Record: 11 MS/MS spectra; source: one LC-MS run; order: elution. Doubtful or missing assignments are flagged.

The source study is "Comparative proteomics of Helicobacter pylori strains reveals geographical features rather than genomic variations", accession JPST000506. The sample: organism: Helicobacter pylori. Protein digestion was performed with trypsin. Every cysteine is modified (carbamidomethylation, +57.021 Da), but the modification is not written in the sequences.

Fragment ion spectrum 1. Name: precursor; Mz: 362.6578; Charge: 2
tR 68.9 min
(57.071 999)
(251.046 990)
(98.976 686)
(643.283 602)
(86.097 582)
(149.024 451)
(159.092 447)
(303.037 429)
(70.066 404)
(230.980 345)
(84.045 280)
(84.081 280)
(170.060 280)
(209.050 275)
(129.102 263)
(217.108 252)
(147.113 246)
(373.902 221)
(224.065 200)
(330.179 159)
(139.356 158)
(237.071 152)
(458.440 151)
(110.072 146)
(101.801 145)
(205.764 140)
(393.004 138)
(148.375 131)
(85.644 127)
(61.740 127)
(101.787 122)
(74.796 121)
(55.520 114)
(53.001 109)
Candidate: no reliable match

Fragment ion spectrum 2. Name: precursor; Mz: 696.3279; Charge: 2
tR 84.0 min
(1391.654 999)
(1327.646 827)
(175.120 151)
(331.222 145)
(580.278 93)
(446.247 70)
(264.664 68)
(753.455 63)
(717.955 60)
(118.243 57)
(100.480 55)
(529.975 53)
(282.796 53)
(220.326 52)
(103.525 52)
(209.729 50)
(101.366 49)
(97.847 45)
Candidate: KGTWM[Oxidation]NPDDRR (strong)
Mass error: +0.0 ppm
Backbone bonds with an ion: 3 of 10
Matched peaks: 1391.654 prec, 175.120 y1, 331.222 y2, 446.247 y3

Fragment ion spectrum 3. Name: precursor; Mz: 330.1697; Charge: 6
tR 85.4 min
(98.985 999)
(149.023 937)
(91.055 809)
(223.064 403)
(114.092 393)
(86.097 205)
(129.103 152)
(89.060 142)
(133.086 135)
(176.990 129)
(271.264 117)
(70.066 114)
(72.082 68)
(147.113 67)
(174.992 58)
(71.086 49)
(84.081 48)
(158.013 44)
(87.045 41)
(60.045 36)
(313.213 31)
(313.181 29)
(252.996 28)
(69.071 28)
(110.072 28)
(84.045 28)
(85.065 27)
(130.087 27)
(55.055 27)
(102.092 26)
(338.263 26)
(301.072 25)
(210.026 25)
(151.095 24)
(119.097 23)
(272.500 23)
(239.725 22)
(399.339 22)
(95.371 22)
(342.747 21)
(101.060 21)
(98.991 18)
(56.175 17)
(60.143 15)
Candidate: no reliable match

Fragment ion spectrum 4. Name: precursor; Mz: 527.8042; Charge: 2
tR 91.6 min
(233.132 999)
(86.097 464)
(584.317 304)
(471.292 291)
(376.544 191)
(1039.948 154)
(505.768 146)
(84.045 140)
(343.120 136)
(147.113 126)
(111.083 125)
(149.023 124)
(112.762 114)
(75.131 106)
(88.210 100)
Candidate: QAIRDPNIK (strong)
Mass error: +0.7 ppm
Backbone bonds with an ion: 2 of 8
Matched peaks: 86.097 imm(L/I), 584.317 b5, 471.292 y4, 84.045 imm(Q-NH3), 147.113 y1

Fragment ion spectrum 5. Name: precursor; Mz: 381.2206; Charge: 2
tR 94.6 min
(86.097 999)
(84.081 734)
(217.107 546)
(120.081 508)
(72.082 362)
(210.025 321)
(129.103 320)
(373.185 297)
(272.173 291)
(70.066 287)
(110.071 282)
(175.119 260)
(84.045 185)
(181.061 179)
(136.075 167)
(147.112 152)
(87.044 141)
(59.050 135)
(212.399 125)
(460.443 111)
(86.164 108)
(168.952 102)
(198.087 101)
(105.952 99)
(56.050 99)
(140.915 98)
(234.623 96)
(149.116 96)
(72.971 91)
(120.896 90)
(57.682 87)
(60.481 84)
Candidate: unidentified

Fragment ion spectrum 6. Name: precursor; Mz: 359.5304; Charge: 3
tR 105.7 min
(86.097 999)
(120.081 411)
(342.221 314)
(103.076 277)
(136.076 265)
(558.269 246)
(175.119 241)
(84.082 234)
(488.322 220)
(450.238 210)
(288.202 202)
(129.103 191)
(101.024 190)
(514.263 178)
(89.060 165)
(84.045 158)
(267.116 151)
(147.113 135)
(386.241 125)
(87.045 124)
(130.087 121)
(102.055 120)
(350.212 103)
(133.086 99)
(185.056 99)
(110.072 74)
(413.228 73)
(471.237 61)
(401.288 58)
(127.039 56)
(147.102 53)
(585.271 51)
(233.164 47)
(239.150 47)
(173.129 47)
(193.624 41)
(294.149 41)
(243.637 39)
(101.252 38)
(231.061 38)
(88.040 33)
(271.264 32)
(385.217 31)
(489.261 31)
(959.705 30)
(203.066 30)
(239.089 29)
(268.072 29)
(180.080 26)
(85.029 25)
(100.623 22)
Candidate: none found

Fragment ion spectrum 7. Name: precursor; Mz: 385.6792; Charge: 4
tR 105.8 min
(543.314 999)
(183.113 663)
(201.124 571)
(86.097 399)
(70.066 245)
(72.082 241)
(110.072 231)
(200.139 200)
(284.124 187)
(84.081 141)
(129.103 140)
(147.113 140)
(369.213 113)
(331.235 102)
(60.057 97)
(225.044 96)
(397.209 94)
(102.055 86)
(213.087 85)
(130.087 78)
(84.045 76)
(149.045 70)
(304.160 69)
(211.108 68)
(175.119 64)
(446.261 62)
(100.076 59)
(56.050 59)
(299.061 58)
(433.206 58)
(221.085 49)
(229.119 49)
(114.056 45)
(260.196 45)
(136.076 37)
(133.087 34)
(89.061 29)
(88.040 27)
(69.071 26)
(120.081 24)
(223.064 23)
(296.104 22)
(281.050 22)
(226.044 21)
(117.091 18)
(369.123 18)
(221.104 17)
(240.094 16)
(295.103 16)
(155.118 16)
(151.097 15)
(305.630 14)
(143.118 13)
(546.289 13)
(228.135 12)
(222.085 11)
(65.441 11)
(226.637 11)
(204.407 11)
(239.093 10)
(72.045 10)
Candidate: none found

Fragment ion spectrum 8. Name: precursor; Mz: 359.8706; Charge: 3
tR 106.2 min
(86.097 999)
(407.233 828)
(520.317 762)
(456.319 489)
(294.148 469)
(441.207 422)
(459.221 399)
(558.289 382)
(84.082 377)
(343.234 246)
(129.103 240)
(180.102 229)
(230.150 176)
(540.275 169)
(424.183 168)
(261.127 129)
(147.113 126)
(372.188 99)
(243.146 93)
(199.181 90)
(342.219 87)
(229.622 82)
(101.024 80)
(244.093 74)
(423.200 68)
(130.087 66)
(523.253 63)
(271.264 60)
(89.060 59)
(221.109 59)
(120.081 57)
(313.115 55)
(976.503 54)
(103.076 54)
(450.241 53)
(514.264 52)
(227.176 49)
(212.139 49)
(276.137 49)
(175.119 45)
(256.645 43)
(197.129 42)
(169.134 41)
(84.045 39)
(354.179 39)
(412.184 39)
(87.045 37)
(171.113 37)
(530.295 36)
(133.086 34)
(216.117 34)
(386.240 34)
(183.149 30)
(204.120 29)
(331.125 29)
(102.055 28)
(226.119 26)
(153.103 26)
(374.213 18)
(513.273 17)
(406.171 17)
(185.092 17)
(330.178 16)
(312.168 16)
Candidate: KNESVLLM[Oxidation]K (very strong)
Mass error: -0.0 ppm
Backbone bonds with an ion: 7 of 8
Organism: Helicobacter pylori
Matched peaks: 86.097 imm(L/I), 407.233 y3, 520.317 y4, 456.319 y4-CH4SO, 294.148 y2, 441.207 b4-H2O, 459.221 b4, 558.289 b5, 84.082 imm(K-NH3), 343.234 y3-CH4SO, 129.103 y1-H2O, 230.150 y2-CH4SO, 540.275 b5-H2O, 261.127 internal LM[Oxidation], 147.113 y1, 372.188 b3, 243.146 b2, 199.181 internal LL-CO, 244.093 internal NE, 130.087 y1-NH3, 221.109 b4-H2O(2+), 313.115 internal NES-H2O, 227.176 internal LL, 276.137 y2-H2O, 84.045 imm(E-H2O), 354.179 b3-H2O, 530.295 a5, 204.120 y3(2+), 331.125 internal NES, 102.055 imm(E), 226.119 b2-NH3, 374.213 internal LLM[Oxidation]

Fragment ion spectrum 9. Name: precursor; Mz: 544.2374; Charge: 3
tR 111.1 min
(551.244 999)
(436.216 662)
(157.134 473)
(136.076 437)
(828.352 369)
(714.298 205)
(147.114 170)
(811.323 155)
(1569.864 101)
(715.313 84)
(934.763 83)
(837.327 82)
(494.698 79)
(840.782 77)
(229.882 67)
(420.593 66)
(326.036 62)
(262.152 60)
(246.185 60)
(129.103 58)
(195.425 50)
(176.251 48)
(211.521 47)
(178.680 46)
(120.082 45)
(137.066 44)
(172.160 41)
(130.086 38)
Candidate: GTNQDSSINYDSSSR (strong)
Mass error: +2.3 ppm
Backbone bonds with an ion: 4 of 14
Matched peaks: 551.244 y5, 436.216 y4, 136.076 imm(Y), 828.352 y7, 811.323 y7-NH3, 262.152 y2

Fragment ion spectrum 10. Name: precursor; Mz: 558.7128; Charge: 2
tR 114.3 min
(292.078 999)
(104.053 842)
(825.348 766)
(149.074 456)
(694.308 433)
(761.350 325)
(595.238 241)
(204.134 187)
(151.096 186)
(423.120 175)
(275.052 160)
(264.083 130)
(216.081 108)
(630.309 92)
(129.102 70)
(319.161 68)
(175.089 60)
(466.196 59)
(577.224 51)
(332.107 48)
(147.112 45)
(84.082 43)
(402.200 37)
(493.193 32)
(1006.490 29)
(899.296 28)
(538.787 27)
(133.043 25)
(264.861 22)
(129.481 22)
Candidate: MCMVEM[Oxidation]DGK (very strong)
Mass error: -0.8 ppm
Backbone bonds with an ion: 8 of 8
Matched peaks: 292.078 b2, 104.053 imm(M), 825.348 y7, 694.308 y6, 761.350 y7-CH4SO, 595.238 y5, 204.134 y2, 423.120 b3, 264.083 a2, 630.309 y6-CH4SO, 129.102 y1-H2O, 319.161 y3, 466.196 y4, 577.224 y5-H2O, 147.112 y1, 84.082 imm(K-NH3), 402.200 y4-CH4SO, 493.193 y8(2+), 133.043 imm(C(cam))

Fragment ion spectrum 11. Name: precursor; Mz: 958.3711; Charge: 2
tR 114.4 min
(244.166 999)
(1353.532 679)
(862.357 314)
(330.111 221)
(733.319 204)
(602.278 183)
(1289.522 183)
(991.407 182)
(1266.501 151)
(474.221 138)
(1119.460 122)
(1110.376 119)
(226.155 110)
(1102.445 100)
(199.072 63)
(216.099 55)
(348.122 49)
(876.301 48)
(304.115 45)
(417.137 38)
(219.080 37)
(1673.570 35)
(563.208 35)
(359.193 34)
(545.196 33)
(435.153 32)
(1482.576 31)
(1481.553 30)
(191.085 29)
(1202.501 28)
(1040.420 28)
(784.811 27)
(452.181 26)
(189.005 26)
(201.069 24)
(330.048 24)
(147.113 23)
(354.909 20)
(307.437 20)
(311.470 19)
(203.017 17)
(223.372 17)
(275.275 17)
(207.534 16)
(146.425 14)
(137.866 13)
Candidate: MSESQSM[Oxidation]QEEMQDDPK (very strong)
Mass error: -0.3 ppm
Backbone bonds with an ion: 14 of 15
Matched peaks: 244.166 y2, 1353.532 y11, 862.357 y7, 330.111 b3-H2O, 733.319 y6, 602.278 y5, 991.407 y8, 1266.501 y10, 474.221 y4, 1119.460 y9, 226.155 y2-H2O, 1102.445 y9-NH3, 216.099 internal SQ, 348.122 b3, 304.115 internal SES, 219.080 b2, 563.208 b5, 359.193 y3, 545.196 b5-H2O, 435.153 b4, 191.085 a2, 1202.501 y10-CH4SO, 784.811 y13(2+), 201.069 b2-H2O, 147.113 y1